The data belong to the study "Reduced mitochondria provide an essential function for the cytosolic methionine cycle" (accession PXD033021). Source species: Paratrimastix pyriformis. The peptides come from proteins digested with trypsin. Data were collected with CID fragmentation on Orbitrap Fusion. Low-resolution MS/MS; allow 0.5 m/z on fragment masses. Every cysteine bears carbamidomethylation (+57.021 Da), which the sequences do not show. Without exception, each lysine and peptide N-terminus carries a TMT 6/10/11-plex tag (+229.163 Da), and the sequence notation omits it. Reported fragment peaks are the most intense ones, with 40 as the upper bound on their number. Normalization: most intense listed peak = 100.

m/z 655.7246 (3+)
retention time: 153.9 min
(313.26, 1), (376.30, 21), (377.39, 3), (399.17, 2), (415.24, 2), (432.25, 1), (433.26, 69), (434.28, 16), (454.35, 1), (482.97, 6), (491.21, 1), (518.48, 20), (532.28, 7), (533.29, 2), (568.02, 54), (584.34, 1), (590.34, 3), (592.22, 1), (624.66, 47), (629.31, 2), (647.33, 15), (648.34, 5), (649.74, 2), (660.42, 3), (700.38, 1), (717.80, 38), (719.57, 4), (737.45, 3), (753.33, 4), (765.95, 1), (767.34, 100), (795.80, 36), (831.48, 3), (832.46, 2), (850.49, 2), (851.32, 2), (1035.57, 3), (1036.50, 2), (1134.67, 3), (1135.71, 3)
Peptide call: NFVFLGGAVLADVGK (0.99)
Mods: only the fixed ones; Formula: C87[13C]8H151N19[15N]2O23; Calculated monoisotopic mass: 1964.1501 Da; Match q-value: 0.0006; Neutral mass: 1964.152 Da; Order taken from the database: N1-V3
Peak labels: 376.30 (y1), 377.39 (y1 isotope), 415.24 (y2-H2O), 433.26 (y2), 434.28 (y2 isotope), 482.97 (b7^2+), 518.48 (b8^2+), 532.28 (y3), 533.29 (y3 isotope), 568.02 (b9^2+), 590.34 (b3), 624.66 (b10^2+), 647.33 (y4), 648.34 (y4 isotope), 649.74 (prec-H2O^3+), 717.80 (b12^2+), 737.45 (b4), 767.34 (b13^2+), 795.80 (b14^2+), 831.48 (y6), 850.49 (b5), 1035.57 (b8), 1036.50 (b8 isotope), 1134.67 (b9), 1135.71 (b9 isotope)